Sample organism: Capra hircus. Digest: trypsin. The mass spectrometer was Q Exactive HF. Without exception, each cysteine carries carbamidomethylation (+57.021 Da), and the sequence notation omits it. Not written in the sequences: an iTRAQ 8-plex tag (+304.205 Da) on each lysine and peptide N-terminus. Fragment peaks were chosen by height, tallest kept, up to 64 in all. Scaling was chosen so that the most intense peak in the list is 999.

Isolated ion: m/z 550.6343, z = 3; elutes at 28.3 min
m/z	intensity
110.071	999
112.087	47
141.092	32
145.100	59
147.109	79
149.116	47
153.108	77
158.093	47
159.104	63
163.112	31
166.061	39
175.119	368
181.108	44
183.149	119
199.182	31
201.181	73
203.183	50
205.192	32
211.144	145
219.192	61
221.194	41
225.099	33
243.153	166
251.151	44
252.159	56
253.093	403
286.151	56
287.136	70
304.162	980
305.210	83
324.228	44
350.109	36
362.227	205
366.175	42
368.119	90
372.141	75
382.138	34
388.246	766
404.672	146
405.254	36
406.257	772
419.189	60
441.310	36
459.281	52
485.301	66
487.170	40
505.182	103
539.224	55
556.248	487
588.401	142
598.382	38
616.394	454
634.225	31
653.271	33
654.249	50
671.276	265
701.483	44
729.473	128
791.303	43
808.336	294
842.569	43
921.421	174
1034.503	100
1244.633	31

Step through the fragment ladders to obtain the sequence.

Precursor (3+) at m/z 550.6343: neutral mass 1648.881 Da.

y ions, from the C-terminus, starting at water plus a proton (19.018):
y1 175.119: +156.101 = R
y2 304.162: +129.043 = E
y3 419.189: +115.027 = D
y4 556.248: +137.059 = H
y5 671.276: +115.028 = D
y6 808.336: +137.060 = H
y7 921.421: +113.085 = L/I
y8 1034.503: +113.082 = L/I
y10 1244.633: +210.130 = a gap (could be L/I + P, in either order)
Interval from the last y ion to the full peptide (MH+): 405.26 = T with the terminal +304.21

b ions read from the N-terminal end; the starting point is a proton (1.007):
b1 406.257: +405.250 = T with the terminal +304.21
b3 616.394: +210.137 = a gap (could be L/I + P, in either order)
b4 729.473: +113.079 = L/I
b5 842.569: +113.096 = L/I

Partial sequence: T<gap 210.137>LLHDHDER. I and L are not distinguished.

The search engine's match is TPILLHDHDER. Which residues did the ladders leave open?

PI weighs 210.137, for the gap of 210.137.
Its calculated mass is 1648.884 Da, and the precursor gives 1648.881.

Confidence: 99%
Assigned peaks:
imm H: 110.071
imm R-NH3: 112.087
y1-NH3: 158.093
y1: 175.119
int(PI-CO): 183.149
int(PI): 211.144
int(HD-CO): 225.099
int(LH): 251.151
int(HD): 253.093
y2-H2O: 286.151
y2-NH3: 287.136
y2: 304.162
int(PIL): 324.228
int(LHD): 366.175
int(DHD): 368.119
int(HDE): 382.138
y6^2: 404.672
b1: 406.257
y3: 419.189
b2-H2O: 485.301
int(HDHD): 505.182
y4-NH3: 539.224
y4: 556.248
a3: 588.401
b3-H2O: 598.382
b3: 616.394
y5-H2O: 653.271
y5-NH3: 654.249
y5: 671.276
a4: 701.483
b4: 729.473
y6-NH3: 791.303
y6: 808.336
b5: 842.569
y7: 921.421
y8: 1034.503
y10: 1244.633